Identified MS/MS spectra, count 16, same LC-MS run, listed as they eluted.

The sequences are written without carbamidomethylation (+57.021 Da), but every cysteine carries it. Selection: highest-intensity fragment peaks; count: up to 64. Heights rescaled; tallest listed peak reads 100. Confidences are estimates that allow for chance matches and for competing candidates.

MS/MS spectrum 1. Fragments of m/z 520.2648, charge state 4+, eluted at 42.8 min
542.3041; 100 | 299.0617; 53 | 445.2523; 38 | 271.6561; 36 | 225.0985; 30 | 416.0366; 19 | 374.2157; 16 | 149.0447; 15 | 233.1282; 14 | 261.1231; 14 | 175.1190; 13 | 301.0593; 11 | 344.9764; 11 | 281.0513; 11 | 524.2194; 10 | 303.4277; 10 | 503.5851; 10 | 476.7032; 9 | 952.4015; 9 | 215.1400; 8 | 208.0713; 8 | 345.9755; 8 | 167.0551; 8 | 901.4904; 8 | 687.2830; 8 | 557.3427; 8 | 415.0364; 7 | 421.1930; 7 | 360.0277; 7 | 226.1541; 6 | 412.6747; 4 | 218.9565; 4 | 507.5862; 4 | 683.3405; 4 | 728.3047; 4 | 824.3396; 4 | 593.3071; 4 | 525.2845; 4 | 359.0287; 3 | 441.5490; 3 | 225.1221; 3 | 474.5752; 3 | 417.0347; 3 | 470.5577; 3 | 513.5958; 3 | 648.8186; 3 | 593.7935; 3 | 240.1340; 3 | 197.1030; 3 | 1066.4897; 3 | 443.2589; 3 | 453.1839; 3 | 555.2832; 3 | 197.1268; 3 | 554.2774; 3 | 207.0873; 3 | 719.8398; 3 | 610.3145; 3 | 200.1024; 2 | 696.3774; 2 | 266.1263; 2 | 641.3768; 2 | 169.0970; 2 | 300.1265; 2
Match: SHNNAYHQPKPYVPAAQR, confident
Bond coverage: 12 of 17
Matched peaks: 169.10 [internal-PA], 175.12 [y1], 197.10 [a2], 197.13 [internal-VP], 200.10 [internal-AQ], 207.09 [b2-H2O], 225.10 [b2], 226.15 [internal-PK], 233.13 [internal-PY-CO], 240.13 [internal-PAA], 261.12 [internal-PY], 266.13 [internal-HQ], 271.66 [y5++], 374.22 [y3], 412.67 [b7++], 445.25 [y4], 453.18 [b4], 476.70 [b8++], 524.22 [b5], 525.28 [y5-NH3], 542.30 [y5], 641.38 [y6], 687.28 [b6], 696.38 [y12++], 824.34 [b7], 901.49 [y8], 952.40 [b8]

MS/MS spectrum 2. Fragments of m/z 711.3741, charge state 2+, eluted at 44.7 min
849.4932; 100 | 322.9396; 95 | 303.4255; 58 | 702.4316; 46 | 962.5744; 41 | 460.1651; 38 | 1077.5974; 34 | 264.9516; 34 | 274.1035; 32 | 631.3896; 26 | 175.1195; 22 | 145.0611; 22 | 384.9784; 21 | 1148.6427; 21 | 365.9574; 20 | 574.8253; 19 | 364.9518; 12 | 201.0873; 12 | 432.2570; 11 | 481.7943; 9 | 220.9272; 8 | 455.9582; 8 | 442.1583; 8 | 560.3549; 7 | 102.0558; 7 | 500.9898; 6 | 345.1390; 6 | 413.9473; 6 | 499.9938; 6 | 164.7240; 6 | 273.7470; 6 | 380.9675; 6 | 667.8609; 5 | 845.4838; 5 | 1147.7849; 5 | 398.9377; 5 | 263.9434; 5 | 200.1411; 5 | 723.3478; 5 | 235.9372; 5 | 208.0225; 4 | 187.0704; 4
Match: SGEADIFAAKKER, confident
Bond coverage: 11 of 12
Matched peaks: 102.06 [E immonium], 145.06 [b2], 175.12 [y1], 187.07 [internal-GE], 200.14 [internal-AK], 201.09 [internal-EA], 274.10 [b3], 345.14 [b4], 432.26 [y3], 442.16 [b5-H2O], 460.17 [b5], 481.79 [y8++], 560.35 [y4], 574.83 [y10++], 631.39 [y5], 667.86 [y12++], 702.43 [y6], 849.49 [y7], 962.57 [y8], 1077.60 [y9], 1148.64 [y10]

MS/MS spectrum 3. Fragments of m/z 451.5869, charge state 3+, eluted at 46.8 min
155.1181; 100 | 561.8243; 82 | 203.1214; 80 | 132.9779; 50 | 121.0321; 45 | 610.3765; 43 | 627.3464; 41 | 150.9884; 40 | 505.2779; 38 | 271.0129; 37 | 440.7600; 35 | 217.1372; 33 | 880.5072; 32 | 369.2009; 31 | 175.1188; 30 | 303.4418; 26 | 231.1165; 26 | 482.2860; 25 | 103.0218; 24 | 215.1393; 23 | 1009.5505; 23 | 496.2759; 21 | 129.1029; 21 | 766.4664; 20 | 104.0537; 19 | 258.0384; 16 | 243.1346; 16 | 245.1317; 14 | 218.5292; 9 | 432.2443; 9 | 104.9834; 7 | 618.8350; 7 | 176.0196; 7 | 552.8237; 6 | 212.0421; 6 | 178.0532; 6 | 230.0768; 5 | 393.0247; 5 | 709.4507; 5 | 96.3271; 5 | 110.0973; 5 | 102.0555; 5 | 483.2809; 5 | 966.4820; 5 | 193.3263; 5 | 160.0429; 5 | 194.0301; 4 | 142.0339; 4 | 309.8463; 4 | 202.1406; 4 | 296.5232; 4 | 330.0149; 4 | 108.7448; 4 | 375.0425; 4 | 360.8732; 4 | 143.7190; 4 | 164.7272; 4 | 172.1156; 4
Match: VMIENGVKLGHR, confident
Bond coverage: 10 of 11
Matched peaks: 102.06 [E immonium], 104.05 [M immonium], 175.12 [y1], 203.12 [a2], 215.14 [internal-IE-CO], 217.14 [internal-MI-CO], 231.12 [b2], 243.13 [internal-IE], 245.13 [internal-MI], 369.20 [y3], 432.24 [y8-NH3++], 440.76 [y8++], 482.29 [y4], 496.28 [y9-H2O++], 505.28 [y9++], 552.82 [y10-H2O++], 561.82 [y10++], 610.38 [y5], 618.84 [y11-NH3++], 627.35 [y11++], 709.45 [y6], 766.47 [y7], 880.51 [y8], 1009.55 [y9]

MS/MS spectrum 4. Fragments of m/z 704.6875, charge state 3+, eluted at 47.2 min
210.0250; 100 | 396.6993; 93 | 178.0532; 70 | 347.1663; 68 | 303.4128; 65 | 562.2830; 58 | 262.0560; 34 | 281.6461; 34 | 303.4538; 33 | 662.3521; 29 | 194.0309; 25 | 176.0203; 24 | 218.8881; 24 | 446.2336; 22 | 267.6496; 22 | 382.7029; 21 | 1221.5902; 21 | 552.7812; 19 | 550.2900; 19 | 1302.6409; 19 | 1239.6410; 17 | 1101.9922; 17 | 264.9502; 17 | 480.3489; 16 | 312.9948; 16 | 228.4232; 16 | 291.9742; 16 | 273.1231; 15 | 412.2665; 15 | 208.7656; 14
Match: RGNPHMVVETQVDVQSTSK, fairly confident
Bond coverage: 5 of 18
Matched peaks: 281.65 [b5++], 347.17 [b6++], 396.70 [b7++], 446.23 [b8++], 550.29 [y5], 562.28 [b5], 1221.59 [y11], 1302.64 [y12-H2O]

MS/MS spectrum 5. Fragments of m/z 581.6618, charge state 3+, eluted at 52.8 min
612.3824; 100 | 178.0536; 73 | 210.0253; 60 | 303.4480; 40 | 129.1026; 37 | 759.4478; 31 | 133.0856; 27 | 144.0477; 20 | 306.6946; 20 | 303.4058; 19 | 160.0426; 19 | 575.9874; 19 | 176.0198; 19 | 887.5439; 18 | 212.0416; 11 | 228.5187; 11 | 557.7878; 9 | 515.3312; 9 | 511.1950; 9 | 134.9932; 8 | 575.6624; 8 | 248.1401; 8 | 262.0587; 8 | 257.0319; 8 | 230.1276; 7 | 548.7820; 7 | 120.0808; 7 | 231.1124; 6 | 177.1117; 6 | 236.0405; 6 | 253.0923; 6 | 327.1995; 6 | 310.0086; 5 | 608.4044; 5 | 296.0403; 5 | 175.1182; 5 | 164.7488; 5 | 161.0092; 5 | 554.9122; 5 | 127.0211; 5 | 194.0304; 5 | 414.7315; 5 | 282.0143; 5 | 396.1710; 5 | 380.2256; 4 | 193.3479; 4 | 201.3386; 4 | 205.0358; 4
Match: QFHDSKIKFPLVQR, fairly confident
Bond coverage: 5 of 13
Matched peaks: 120.08 [F immonium], 175.12 [y1], 248.14 [a2], 306.69 [y5++], 380.23 [y6++], 396.17 [b3-NH3], 511.20 [b4-NH3], 515.33 [y4], 557.79 [b9-NH3++], 575.66 [precursor-H2O+++], 575.99 [precursor-NH3+++], 612.38 [y5], 759.45 [y6], 887.54 [y7]

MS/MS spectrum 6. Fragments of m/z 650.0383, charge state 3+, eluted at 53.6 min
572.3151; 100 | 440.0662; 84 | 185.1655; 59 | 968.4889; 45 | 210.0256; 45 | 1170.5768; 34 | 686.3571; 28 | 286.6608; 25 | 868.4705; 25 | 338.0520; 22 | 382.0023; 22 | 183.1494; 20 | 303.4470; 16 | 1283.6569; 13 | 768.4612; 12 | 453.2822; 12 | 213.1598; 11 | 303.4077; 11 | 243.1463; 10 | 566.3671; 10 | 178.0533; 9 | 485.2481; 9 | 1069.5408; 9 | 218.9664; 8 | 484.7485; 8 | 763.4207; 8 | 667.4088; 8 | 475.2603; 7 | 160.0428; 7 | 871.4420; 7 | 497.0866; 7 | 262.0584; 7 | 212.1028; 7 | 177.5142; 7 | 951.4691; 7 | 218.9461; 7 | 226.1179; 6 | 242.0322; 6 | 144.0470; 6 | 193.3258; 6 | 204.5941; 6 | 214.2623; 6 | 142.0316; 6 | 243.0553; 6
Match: IVPINKLTTPNANPSNVR, confident
Bond coverage: 10 of 17
Matched peaks: 185.17 [a2], 212.10 [internal-PN], 213.16 [b2], 243.15 [internal-NK], 286.66 [y5++], 453.28 [internal-PINK], 475.26 [y4], 484.75 [y9++], 485.25 [y9++ 13C], 566.37 [internal-PINKL], 572.32 [y5], 667.41 [internal-PINKLT], 686.36 [y6], 763.42 [y14++], 868.47 [y16++], 871.44 [y8], 951.47 [y9-NH3], 968.49 [y9], 1069.54 [y10], 1170.58 [y11], 1283.66 [y12]

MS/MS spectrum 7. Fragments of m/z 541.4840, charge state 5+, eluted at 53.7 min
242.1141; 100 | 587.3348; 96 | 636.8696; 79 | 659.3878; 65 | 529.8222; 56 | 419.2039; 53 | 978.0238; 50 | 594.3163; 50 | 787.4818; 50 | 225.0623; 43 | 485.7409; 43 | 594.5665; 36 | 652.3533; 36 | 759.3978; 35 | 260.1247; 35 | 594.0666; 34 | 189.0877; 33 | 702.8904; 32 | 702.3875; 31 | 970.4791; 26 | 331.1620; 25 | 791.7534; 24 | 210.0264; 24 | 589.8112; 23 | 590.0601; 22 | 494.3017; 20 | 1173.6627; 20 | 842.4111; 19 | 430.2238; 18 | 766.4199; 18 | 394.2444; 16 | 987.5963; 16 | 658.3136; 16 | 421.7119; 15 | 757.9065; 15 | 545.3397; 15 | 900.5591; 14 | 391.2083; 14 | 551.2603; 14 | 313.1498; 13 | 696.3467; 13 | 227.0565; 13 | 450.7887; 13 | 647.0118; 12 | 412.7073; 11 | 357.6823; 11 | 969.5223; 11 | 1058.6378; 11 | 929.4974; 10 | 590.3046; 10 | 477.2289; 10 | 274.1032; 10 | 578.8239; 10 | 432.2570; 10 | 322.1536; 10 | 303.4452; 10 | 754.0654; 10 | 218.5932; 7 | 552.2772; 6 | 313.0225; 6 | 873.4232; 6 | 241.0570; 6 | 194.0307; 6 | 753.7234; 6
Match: STAAPPSHPPTQQMVDASIKNLKER, confident
Bond coverage: 17 of 24
Matched peaks: 189.09 [b2], 242.11 [b3-H2O], 260.12 [b3], 274.10 [internal-DAS], 313.15 [b4-H2O], 322.15 [internal-PSH], 331.16 [b4], 394.24 [y6++], 419.20 [internal-PPSH], 432.26 [y3], 450.79 [y7++], 494.30 [y8++], 529.82 [y9++], 545.34 [y4], 552.28 [internal-PPTQQ], 578.82 [y10-NH3++], 587.33 [y10++], 636.87 [y11++], 652.35 [y17+++], 659.39 [y5], 702.39 [y12++], 702.89 [y12++ 13C], 757.91 [y13-NH3++], 759.40 [y20+++], 766.42 [y13++], 787.48 [y6], 791.75 [y21+++], 900.56 [y7], 929.50 [y16++], 969.52 [y17-NH3++], 978.02 [y17++], 987.60 [y8], 1058.64 [y9], 1173.66 [y10]

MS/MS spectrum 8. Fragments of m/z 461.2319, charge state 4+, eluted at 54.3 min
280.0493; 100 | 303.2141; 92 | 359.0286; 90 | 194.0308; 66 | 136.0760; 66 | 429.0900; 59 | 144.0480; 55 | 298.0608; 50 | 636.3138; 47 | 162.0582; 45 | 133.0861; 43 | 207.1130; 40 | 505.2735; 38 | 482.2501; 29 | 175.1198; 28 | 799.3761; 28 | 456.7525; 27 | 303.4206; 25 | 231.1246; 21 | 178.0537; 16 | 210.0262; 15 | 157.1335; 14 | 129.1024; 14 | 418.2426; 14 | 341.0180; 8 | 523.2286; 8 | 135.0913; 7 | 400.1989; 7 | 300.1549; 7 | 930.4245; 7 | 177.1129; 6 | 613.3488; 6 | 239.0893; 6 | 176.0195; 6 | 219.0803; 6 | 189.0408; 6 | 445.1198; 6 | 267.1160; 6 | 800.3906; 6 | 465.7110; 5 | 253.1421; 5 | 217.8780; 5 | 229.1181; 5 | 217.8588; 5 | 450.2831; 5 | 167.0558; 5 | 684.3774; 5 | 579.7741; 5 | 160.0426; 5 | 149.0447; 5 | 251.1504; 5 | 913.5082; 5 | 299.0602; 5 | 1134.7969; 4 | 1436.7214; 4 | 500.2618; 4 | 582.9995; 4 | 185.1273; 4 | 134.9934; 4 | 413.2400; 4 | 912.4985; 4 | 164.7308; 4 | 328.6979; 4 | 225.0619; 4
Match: SFKHLALDMYMSDKR, confident
Bond coverage: 11 of 14
Matched peaks: 136.08 [Y immonium], 175.12 [y1], 207.11 [a2], 253.14 [y4++], 300.15 [internal-ALD], 303.21 [y2], 400.20 [y6++], 413.24 [internal-LALD], 418.24 [y3], 450.28 [internal-KHLA], 456.75 [b8++], 465.71 [y7++], 482.25 [b4-H2O], 500.26 [b4], 505.27 [y4], 523.23 [y8++], 579.77 [y9++], 613.35 [b5], 636.31 [y5], 684.38 [b6], 799.38 [y6], 912.50 [b8], 930.42 [y7]

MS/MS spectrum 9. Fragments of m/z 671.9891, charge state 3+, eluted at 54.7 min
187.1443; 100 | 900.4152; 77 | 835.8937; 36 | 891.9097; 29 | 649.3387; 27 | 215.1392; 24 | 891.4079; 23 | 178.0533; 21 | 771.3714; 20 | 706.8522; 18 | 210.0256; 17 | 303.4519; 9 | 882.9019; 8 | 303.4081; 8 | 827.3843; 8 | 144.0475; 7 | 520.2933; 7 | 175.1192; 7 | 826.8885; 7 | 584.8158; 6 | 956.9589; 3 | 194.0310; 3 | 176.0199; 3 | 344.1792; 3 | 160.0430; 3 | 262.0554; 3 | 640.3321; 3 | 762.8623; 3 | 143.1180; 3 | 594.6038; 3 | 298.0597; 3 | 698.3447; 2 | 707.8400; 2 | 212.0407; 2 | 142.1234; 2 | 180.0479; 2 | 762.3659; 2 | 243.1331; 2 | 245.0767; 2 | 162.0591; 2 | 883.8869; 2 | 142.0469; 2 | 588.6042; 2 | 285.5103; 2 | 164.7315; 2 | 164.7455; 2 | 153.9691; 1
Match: TLEEEDEEAFKRQFSR, confident
Bond coverage: 9 of 15
Matched peaks: 175.12 [y1], 187.14 [a2], 215.14 [b2], 243.13 [internal-LE], 245.08 [internal-ED], 344.18 [b3], 520.29 [y8++], 584.82 [y9++], 640.33 [y10-H2O++], 649.34 [y10++], 706.85 [y11++], 762.37 [y12-H2O++], 762.86 [y12-NH3++], 771.37 [y12++], 826.89 [y13-H2O++], 827.38 [y13-NH3++], 835.89 [y13++], 891.41 [y14-H2O++], 891.91 [y14-NH3++], 900.42 [y14++], 956.96 [y15++]

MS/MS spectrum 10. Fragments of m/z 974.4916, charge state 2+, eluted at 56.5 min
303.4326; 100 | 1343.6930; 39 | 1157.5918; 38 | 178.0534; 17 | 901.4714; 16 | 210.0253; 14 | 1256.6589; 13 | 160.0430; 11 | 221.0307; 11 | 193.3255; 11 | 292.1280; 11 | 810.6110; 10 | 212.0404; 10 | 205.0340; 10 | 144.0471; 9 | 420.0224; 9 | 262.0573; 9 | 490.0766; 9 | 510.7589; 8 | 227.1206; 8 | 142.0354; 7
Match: IYQEASVQQGELNELAR, fairly confident
Bond coverage: 4 of 16
Matched peaks: 901.47 [y8], 1157.59 [y10], 1256.66 [y11], 1343.69 [y12]

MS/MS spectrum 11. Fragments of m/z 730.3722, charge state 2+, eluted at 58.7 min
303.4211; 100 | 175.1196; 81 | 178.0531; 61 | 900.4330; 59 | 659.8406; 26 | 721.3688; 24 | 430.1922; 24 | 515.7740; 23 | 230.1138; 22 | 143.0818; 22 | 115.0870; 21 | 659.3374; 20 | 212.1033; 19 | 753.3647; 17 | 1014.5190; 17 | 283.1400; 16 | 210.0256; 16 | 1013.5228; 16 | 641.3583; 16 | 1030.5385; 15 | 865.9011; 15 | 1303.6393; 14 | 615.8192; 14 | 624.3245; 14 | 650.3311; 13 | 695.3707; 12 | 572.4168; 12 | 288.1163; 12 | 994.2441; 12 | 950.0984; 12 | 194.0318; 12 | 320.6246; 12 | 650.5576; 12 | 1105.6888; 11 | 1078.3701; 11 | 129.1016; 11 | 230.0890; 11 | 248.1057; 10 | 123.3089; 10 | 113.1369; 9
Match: AASAEIFEFYRR, fairly confident
Bond coverage: 5 of 11
Matched peaks: 115.09 [a2], 143.08 [b2], 175.12 [y1], 212.10 [b3-H2O], 230.11 [b3], 283.14 [b4-H2O], 430.19 [b5], 515.77 [y7++], 615.82 [y9++], 624.32 [y4-NH3], 641.36 [y4], 650.33 [y10-H2O++], 659.34 [y10++], 659.84 [y10++ 13C], 721.37 [precursor-H2O++], 753.36 [y5-NH3], 900.43 [y6-NH3], 1013.52 [y7-NH3], 1014.52 [y7-NH3 13C], 1030.54 [y7]

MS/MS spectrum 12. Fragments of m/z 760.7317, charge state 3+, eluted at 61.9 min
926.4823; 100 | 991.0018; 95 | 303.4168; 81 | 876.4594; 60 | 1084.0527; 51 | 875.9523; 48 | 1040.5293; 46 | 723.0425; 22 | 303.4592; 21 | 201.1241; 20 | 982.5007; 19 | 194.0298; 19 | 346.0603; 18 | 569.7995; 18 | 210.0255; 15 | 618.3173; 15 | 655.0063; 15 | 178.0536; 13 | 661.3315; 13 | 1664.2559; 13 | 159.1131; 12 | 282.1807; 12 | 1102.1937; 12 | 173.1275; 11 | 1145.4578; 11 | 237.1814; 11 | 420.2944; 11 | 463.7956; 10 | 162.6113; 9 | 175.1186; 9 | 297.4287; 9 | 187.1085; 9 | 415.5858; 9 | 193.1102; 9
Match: ISVETGGEKIEYRVWNPFR, fairly confident
Bond coverage: 6 of 18
Matched peaks: 159.11 [internal-SV-CO], 173.13 [a2], 175.12 [y1], 187.11 [internal-SV], 201.12 [b2], 282.18 [b3-H2O], 875.95 [y14++], 876.46 [y14++ 13C], 926.48 [y15++], 982.50 [y16-NH3++], 991.00 [y16++], 1040.53 [y17++], 1084.05 [y18++]

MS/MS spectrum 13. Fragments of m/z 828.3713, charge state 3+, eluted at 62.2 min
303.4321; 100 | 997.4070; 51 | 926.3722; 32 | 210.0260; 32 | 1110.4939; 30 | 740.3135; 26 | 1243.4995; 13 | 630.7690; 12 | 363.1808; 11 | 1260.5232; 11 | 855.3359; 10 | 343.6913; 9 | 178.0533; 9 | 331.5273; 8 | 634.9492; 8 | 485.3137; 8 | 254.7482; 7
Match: QQAGREDSEMAGIIAADDFDMGR, fairly confident
Bond coverage: 7 of 22
Matched peaks: 363.18 [y3], 630.77 [b12++], 740.31 [y6], 855.34 [y7], 926.37 [y8], 997.41 [y9], 1110.49 [y10], 1243.50 [b12-NH3], 1260.52 [b12]

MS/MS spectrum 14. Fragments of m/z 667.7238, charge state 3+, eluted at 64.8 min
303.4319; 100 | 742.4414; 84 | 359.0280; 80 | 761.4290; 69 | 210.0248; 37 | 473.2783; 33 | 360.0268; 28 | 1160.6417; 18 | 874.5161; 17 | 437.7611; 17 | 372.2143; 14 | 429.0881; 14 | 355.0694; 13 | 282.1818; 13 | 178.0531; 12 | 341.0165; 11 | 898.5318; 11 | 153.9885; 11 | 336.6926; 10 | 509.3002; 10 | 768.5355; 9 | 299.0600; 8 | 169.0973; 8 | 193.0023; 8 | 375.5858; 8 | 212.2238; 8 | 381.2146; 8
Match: RYALVSAIAASGVPALVQSK, fairly confident
Bond coverage: 6 of 19
Matched peaks: 169.10 [internal-PA], 282.18 [internal-PAL], 336.69 [b6-H2O++], 372.21 [b7-H2O++], 381.21 [b7++], 437.76 [b8++], 473.28 [b9++], 742.44 [y7], 761.43 [b7], 874.52 [b8], 898.53 [y9], 1160.64 [b12]

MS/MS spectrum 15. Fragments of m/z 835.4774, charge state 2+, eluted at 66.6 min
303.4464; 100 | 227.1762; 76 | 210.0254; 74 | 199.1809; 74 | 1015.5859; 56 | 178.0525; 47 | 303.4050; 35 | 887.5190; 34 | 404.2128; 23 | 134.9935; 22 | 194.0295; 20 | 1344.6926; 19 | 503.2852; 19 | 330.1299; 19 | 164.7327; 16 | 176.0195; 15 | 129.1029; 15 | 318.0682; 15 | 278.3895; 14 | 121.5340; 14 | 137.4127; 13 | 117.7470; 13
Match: LLVDDVQASLLVADAK, fairly confident
Bond coverage: 6 of 15
Matched peaks: 129.10 [y1-H2O], 199.18 [a2], 227.18 [b2], 330.13 [internal-VDD], 404.21 [y4], 503.29 [y5], 887.52 [y9], 1015.59 [y10], 1344.69 [y13]

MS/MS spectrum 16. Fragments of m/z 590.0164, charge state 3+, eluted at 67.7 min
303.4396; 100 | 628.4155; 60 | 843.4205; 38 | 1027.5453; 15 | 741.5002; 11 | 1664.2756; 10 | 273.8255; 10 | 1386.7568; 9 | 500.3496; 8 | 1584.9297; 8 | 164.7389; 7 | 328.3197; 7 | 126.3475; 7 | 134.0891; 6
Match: VRLSEEELALGALLVR, fairly confident
Bond coverage: 3 of 15
Matched peaks: 628.42 [y6], 741.50 [y7], 843.42 [b7], 1027.55 [b9]

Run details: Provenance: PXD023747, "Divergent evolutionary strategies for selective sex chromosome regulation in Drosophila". Taxonomy: Drosophila virilis. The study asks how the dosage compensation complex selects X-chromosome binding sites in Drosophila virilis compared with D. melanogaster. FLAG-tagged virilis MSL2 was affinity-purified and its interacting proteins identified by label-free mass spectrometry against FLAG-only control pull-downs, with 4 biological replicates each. Conditions of this sample: treatment: FLAG-only control pull-down; extract: anti-FLAG affinity purification, on-bead tryptic digest. Proteins were subjected to digestion with trypsin. Instrument = Q Exactive HF; fragmentation = HCD.